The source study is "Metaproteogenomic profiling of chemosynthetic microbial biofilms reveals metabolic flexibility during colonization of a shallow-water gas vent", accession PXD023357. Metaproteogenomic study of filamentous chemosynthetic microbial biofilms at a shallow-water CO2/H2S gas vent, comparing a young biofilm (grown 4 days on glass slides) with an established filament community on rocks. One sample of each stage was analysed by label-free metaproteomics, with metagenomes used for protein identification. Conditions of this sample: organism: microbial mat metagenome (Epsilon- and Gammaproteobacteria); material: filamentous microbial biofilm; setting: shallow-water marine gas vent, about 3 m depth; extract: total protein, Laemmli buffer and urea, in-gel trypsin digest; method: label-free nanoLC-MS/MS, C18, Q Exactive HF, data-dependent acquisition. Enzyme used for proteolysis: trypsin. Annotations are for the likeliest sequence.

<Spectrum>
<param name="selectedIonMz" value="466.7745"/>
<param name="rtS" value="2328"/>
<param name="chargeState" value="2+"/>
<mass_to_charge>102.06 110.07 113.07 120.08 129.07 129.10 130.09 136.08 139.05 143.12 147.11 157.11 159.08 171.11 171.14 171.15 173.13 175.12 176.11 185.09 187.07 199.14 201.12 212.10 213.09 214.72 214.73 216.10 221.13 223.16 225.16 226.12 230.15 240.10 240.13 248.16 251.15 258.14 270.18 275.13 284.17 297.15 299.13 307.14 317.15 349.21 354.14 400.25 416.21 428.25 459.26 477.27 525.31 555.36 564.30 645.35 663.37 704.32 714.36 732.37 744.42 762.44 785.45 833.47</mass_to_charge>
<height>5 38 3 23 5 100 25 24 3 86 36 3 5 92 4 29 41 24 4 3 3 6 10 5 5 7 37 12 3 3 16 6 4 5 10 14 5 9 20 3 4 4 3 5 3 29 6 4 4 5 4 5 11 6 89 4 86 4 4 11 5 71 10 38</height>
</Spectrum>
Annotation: y1-H2O 129.10 | y1-NH3 130.09 | a2 143.12 | y1 147.11 | b2 171.11 | int VV-CO 171.15 | int VV 199.14 | int SQ 216.10 | y2-H2O 230.15 | y2 248.16 | b3 270.18 | int SQT-H2O 299.13 | int SQT 317.15 | y3 349.21 | int VSQT 416.21 | y4-H2O 459.26 | y4 477.27 | y5 564.30 | y6-H2O 645.35 | y6 663.37 | y7-H2O 744.42 | y7 762.44 | y8 833.47
Assignment: VAVVSQTTK
Assignment confidence: 0.99
Modifications: none
Formula: C40H73N11O14
Calculated monoisotopic mass: 931.5338 Da
Mass error: +0.6 ppm
Share of listed intensity explained: 66%
Cleavages seen: 8 of 8
Measured neutral mass: 931.534 Da
Order taken from the database: none